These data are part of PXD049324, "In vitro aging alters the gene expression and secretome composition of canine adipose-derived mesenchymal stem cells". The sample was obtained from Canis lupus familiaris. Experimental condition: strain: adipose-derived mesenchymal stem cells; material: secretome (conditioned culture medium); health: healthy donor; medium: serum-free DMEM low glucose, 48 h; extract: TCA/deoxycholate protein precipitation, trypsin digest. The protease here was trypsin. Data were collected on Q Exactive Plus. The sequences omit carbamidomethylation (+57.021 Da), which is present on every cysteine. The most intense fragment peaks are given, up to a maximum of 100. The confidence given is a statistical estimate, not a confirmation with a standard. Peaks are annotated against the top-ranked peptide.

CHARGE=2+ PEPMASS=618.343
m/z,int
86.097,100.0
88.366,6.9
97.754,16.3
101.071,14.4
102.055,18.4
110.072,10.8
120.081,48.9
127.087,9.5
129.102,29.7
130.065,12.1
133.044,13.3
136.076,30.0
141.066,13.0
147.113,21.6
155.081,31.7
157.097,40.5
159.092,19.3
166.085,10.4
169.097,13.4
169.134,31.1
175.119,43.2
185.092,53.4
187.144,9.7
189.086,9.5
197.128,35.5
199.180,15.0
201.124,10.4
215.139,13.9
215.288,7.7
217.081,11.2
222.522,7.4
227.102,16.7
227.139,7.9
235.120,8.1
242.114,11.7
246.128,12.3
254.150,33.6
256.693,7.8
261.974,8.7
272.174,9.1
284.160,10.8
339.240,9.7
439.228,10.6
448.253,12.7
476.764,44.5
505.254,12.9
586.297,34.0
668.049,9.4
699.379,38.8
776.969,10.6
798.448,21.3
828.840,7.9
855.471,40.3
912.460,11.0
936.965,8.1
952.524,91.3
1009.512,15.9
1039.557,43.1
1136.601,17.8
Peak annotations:
- y1 +R, 175.119
- y3 +TY, 439.228
- y4 +F, 586.297
- y5 +L, 699.379
- y6 +V, 798.448
- y7 +G, 855.471
- y8 +P, 952.524
- y8²⁺, 476.764
- y9 +S, 1039.557
- y10 +P, 1136.601
- b2 +VP, 197.128
- b3 +S, 284.160
- a2, 169.134
- internal PG-CO, 127.087
- internal GV-CO, 129.102
- internal PG, 155.081
- internal GV, 157.097
- internal PS, 185.092
- internal SPG, 242.114
- internal PGV, 254.150
- imm(L/I), 86.097
- imm(F), 120.081
- imm(Y), 136.076
Top candidate: VPSPGVLFTYR
Confidence: 99%
Modified residues: none
Elemental formula: C59H90N14O15
Calculated monoisotopic mass: 1234.6710 Da
Matched intensity: 67%
Backbone bonds with an ion: 9 of 10
Source protein: Plexin-B2 (PLXNB2, A0A8C0SRY6)
Taxon: Canis lupus
Precursor neutral mass: 1234.671 Da
Order not fixed by the main ion series: T9-Y10